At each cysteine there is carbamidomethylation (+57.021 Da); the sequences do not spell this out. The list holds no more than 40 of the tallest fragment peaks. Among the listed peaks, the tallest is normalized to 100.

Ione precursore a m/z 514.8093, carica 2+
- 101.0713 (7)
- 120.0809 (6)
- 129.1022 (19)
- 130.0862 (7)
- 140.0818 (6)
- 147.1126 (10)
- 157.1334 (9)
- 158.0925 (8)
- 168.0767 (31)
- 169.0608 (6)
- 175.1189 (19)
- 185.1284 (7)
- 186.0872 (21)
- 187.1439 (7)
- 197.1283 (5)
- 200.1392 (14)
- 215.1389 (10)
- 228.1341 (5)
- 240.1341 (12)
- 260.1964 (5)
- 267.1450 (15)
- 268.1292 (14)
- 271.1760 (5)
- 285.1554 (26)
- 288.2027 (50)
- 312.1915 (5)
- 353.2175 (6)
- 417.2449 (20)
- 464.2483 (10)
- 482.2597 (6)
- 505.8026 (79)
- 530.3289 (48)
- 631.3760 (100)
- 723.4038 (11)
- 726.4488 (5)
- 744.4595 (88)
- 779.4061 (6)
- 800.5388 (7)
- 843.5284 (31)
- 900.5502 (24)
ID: QGVLTLEIR 0.99
Elemental formula: C45H81N13O14
Mass error: +1.4 ppm
Bond coverage: 8 of 8
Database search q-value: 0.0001
Source protein: Myosin-binding protein C, cardiac-type (MYBPC3, Q14896)
Protein positions: 1233-1241
Taxon: Homo sapiens
Observed mass: 1027.604 Da
Peak identities: y5 (631.3760), y6 (744.4595), precursor-H2O 2+ (505.8026), y2 (288.2027), y4 (530.3289), y7 (843.5284), b2-H2O (168.0767), b3 (285.1554), y8 (900.5502), b2 (186.0872), y3 (417.2449), y1 (175.1189), b3-H2O (267.1450), b3-NH3 (268.1292), b7-H2O (723.4038), LT internal (215.1389), a2 (158.0925), LT-CO internal (187.1439), a1 (101.0713), b5-NH3 (482.2597), b2-NH3 (169.0608), y6-H2O (726.4488), y2-NH3 (271.1760), LT-H2O internal (197.1283)

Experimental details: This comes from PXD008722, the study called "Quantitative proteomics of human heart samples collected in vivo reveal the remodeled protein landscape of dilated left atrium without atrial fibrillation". The biological material was derived from Homo sapiens. Conditions of this sample: material: right atrium biopsy; clinical group: mitral valve regurgitation; fraction: 8. Enzyme: trypsin. Note that the data were acquired on Q Exactive with HCD fragmentation.